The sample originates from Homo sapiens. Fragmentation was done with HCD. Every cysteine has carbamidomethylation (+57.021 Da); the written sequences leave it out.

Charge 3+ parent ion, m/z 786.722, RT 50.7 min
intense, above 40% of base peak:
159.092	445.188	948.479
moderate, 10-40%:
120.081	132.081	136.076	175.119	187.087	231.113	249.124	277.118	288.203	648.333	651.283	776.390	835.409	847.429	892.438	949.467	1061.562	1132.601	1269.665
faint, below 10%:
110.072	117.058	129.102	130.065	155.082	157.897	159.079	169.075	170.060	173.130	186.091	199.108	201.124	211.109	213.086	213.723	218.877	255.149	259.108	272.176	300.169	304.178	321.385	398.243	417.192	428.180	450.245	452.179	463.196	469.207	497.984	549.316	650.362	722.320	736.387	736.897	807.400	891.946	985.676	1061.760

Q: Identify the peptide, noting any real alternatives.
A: EFWLGNDNIHALTAQGSSELR (secure, 99%)

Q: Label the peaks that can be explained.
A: 175.12 y1 | 288.20 y2 | 648.33 y6 | 776.39 y7 | 847.43 y8 | 948.48 y9 | 1061.56 y10 | 1132.60 y11 | 1269.67 y12 | 891.95 y17^2 | 277.12 b2 | 463.20 b3 | 259.11 b2-H2O | 445.19 b3-H2O | 249.12 a2 | 272.18 internal-WL-CO | 300.17 internal-WL | 110.07 imm(H) | 120.08 imm(F) | 159.09 imm(W)

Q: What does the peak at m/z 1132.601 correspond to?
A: It is y11 at m/z 1132.601: the last 11 residues (ALTAQGSSELR), charge 1+.

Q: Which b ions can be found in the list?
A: b2 and b3.

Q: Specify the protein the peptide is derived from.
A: Ficolin-1 (FCN1, O00602), residues 185 to 205.

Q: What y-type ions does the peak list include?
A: y1, y2, y6, y7, y8, y9, y10, y11, y12 and y17.